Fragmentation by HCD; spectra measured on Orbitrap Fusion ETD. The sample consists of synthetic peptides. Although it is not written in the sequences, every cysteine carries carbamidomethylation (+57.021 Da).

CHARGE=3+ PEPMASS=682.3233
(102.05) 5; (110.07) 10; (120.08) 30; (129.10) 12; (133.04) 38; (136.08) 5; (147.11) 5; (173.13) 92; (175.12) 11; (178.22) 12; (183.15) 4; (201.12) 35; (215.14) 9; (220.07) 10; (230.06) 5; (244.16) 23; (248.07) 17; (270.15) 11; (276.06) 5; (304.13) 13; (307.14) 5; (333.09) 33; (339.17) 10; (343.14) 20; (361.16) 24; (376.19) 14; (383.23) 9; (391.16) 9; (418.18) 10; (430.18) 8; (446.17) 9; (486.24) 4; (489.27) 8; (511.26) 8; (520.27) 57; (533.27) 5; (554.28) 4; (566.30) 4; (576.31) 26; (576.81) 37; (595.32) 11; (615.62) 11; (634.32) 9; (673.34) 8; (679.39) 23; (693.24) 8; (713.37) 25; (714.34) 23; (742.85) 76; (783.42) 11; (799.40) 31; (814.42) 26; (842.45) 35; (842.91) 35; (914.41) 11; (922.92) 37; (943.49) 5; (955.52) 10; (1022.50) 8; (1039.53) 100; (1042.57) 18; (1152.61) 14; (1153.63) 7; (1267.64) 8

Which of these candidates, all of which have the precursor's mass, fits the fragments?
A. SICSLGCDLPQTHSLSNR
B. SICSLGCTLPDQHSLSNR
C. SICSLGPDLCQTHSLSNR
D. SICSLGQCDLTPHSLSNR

Option A: SICSLGCDLPQTHSLSNR. Matching the b and y ions to the spectrum gives 19 for A, 14 for B, 14 for C and 12 for D.

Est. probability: 99%
Fragment annotation:
  110.07 imm(H)
  133.04 imm(C(cam))
  173.13 a2
  175.12 y1
  201.12 b2
  220.07 internal CS-CO
  230.06 internal CS-H2O
  248.07 internal CS
  276.06 internal CD
  333.09 internal GCD
  343.14 b3-H2O
  361.16 b3
  376.19 y3
  418.18 internal CSLG
  430.18 b4-H2O
  446.17 internal LGCD
  489.27 y4
  511.26 y9-H2O++
  520.27 y9++
  576.31 y5
  576.81 y10++
  615.62 y16+++
  634.32 y11++
  713.37 y6
  714.34 y12++
  742.85 y13++
  799.40 y14++
  814.42 y7
  842.91 y15++
  914.41 y16-NH3++
  922.92 y16++
  1022.50 y9-NH3
  1039.53 y9
  1152.61 y10
  1267.64 y11